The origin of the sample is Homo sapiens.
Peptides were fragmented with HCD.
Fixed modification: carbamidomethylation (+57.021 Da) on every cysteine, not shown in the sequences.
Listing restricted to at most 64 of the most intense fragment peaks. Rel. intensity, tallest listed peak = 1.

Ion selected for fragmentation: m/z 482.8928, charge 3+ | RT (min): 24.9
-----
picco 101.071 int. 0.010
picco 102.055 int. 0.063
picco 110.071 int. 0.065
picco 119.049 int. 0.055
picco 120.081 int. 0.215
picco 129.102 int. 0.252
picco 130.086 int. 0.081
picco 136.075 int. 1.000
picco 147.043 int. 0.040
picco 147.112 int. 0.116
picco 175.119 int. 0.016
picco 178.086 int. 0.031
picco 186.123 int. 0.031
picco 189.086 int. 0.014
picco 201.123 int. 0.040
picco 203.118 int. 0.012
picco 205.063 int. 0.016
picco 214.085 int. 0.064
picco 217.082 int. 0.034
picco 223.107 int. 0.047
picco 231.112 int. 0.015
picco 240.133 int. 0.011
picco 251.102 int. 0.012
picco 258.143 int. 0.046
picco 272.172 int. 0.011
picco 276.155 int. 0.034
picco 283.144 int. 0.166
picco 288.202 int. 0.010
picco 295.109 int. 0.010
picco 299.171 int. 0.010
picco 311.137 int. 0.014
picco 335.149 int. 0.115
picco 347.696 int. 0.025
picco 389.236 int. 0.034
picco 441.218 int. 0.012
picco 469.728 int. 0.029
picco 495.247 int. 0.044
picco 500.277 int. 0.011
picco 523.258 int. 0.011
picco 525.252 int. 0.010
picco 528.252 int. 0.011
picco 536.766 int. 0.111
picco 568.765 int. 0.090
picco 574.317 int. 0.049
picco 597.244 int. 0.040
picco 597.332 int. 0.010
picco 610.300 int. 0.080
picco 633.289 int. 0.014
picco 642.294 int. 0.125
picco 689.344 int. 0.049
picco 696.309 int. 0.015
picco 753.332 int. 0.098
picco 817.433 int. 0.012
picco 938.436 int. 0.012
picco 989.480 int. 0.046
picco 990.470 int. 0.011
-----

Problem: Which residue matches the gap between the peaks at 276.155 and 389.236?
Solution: Gap: 113.081 | Match: leucine or isoleucine (L/I) | Residue mass: 113.084

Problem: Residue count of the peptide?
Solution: It has 12 residues.

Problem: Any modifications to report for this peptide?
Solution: Yes, namely oxidation on M3.

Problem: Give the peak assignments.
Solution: y1 (147.112), y2 (276.155), y3 (389.236), y5 (574.317), y6 (689.344), y7 (817.433), y9 (989.480), y9^2+ (495.247), y10^2+ (568.765), y11^2+ (642.294), b2 (311.137), y1-18 (129.102), y1-17 (130.086), y2-18 (258.143), y10-64^2+ (536.766), y11-64^2+ (610.300), y11-18^2+ (633.289), a2 (283.144), int. M[Oxidation]G (205.063), int. FM[Oxidation] (295.109), int. GQL (299.171), Imm-Q (101.071), Imm-E (102.055), Imm-F (120.081), Imm-Y (136.075)

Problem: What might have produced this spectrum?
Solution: YFM[Oxidation]GDKDGQLEK [0.99]

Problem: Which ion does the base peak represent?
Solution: That peak, m/z 136.075, is Imm-Y: the immonium ion of tyrosine.

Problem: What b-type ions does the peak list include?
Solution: b2.